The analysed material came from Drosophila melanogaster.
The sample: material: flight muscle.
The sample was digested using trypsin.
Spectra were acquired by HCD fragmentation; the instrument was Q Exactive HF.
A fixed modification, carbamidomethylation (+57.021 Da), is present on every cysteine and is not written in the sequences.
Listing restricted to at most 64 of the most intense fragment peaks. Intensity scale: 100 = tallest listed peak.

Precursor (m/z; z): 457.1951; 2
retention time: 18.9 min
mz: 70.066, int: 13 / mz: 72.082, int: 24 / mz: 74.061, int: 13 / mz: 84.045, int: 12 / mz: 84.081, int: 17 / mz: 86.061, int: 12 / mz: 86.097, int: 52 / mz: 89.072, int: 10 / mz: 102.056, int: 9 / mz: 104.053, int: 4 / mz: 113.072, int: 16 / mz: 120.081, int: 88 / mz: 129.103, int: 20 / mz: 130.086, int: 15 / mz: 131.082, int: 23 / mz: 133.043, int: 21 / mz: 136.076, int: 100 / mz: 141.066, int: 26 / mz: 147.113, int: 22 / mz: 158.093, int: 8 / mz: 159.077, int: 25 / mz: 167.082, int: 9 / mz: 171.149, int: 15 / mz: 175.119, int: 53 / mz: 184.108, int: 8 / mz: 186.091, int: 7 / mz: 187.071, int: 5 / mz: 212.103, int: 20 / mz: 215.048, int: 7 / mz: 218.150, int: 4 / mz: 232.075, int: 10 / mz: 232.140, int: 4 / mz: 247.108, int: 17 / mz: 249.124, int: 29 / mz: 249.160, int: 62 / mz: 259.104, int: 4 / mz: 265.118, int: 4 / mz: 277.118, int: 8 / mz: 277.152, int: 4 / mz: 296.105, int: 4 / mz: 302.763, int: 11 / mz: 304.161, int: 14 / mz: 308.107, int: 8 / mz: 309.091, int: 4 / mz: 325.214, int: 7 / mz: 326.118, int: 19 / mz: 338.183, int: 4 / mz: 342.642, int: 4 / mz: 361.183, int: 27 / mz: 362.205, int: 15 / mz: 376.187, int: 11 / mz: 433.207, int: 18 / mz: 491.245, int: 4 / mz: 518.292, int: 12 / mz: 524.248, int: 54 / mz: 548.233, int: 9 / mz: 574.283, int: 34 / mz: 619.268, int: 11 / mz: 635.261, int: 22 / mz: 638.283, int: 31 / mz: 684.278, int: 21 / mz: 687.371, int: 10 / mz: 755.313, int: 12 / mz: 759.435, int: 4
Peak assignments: 175.12 is y1 | 361.18 is y3 | 524.25 is y4 | 684.28 is y5 | 342.64 is y5²⁺ | 755.31 is y6 | 159.08 is b2 | 158.09 is y1-NH3 | 141.07 is b2-H2O | 212.10 is b3-H2O | 131.08 is a2 | 74.06 is T immonium | 133.04 is C(cam) immonium | 136.08 is Y immonium
Proposed peptide: GTACYADR - 99%
Monoisotopic mass: 912.3760 Da
Precursor error: -0.3 ppm
Cleavages seen: 5 of 7
Termini: one end was not made by the enzyme
Order not shown by the fragments: G1-T2, A6-D7